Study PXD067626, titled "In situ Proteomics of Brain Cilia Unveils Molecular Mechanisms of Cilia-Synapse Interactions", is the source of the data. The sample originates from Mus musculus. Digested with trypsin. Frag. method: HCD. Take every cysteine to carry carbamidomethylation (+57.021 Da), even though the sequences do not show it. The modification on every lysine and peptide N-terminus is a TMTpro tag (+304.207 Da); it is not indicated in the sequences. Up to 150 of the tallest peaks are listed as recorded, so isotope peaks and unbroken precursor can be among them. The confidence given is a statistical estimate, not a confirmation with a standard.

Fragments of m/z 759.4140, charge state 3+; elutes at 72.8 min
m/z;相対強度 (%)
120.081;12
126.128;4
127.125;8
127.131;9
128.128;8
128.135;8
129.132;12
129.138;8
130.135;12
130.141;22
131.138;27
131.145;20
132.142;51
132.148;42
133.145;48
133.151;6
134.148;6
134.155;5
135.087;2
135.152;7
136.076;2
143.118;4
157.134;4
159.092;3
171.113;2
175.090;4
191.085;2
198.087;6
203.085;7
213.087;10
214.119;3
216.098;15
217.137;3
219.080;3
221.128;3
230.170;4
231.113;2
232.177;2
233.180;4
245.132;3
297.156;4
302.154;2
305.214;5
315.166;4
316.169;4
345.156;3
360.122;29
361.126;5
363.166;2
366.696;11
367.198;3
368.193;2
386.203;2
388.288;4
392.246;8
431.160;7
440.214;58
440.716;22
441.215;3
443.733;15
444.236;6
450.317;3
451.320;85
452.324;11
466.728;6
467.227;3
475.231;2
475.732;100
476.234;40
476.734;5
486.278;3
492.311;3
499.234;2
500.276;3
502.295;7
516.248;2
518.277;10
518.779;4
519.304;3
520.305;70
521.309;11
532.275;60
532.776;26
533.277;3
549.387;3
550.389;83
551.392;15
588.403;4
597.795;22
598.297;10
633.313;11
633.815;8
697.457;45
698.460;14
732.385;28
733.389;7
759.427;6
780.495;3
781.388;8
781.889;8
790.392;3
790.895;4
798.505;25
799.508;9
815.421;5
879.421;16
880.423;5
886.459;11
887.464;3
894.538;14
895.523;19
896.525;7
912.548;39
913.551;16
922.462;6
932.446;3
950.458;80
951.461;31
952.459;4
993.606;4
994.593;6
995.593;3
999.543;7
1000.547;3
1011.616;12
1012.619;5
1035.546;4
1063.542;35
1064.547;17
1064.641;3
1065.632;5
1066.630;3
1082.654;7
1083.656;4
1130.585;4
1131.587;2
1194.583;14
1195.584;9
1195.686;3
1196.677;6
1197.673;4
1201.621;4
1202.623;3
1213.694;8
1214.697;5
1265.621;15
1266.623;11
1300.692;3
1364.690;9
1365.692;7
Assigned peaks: 451.320 [y1], 550.389 [y2], 950.458 [b6], 520.305 [b2], 132.142 [tag reporter], 133.145 [tag reporter], 697.457 [y3], 132.148 [tag reporter], 912.548 [y5], 1063.542 [b7], 951.461 [b6+i], 360.122 [int PDM(ox)], 732.385 [b4], 131.138 [tag reporter], 798.505 [y4], 130.141 [tag reporter], 131.145 [tag reporter], 895.523 [y5-NH3], 1064.547 [b7+i], 913.551 [y5+i], 879.421 [b5], 1265.621 [b9], 216.098 [int NT], 551.392 [y2+i], 1194.583 [b8], 894.538 [y5-H2O], 698.460 [y3+i], 129.132 [tag reporter], 120.081 [Imm-F], 1011.616 [y6], 130.135 [tag reporter], 886.459 [b6-CH4SO], 452.324 [y1+i], 1266.623 [b9+i], 521.309 [b2+i], 213.087 [int PD], 799.508 [y4+i], 1364.690 [b10], 127.131 [tag reporter], 1195.584 [b8+i], 1213.694 [y8], 128.128 [tag reporter], 128.135 [tag reporter], 127.125 [tag reporter], 392.246 [b1], 129.138 [tag reporter], 999.543 [b7-CH4SO], 502.295 [b2-H2O], 1365.692 [b10+i], 431.160 [int PDM(ox)A], 203.085 [int MA], 1082.654 [y7], 896.525 [y5-NH3+i], 733.389 [b4+i], 135.152 [tag reporter], 994.593 [y6-NH3], 1196.677 [y8-NH3], 198.087 [int NT-H2O], 134.148 [tag reporter], 922.462 [a6], 133.151 [tag reporter], 1065.632 [y7-NH3], 305.214 [intact tag], 880.423 [b5+i], 1012.619 [y6+i], 1214.697 [y8+i], 134.155 [tag reporter], 815.421 [b5-CH4SO], 361.126 [int PDM(ox)+i], 315.166 [int VNT], 1130.585 [b8-CH4SO], 297.156 [int VNT-H2O], 1201.621 [b9-CH4SO], 126.128 [tag reporter], 1083.656 [y7+i], 143.118 [int AV-CO], 952.459 [b6+2i], 1197.673 [y8-NH3+i], 175.090 [int MA-CO], 316.169 [int AIM], 993.606 [y6-H2O], 1035.546 [a7], 214.119 [int VN], 995.593 [y6-NH3+i], 219.080 [int M(ox)A], 245.132 [int IM], 1064.641 [y7-H2O], 887.464 [b6-CH4SO+i], 492.311 [a2], 1000.547 [b7-CH4SO+i], 1202.623 [b9-CH4SO+i], 780.495 [y4-H2O], 1066.630 [y7-NH3+i], 345.156 [int NTF-H2O], 1300.692 [b10-CH4SO], 932.446 [b6-H2O], 217.137 [int IM-CO], 1195.686 [y8-H2O], 386.203 [int AVNT], 171.113 [int AV], 1131.587 [b8-CH4SO+i], 302.154 [int MAV], 191.085 [int M(ox)A-CO], 363.166 [int NTF]
Sequences that fit:
1. SQPDM(ox)AIMAVNTFVK	high
Formula: C88[13C]14H168N20[15N]4O29S2
Theoretical neutral mass: 2275.2202 Da
Explained intensity: 73%
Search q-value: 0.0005
Species: Mus musculus
Measured neutral mass: 2275.220 Da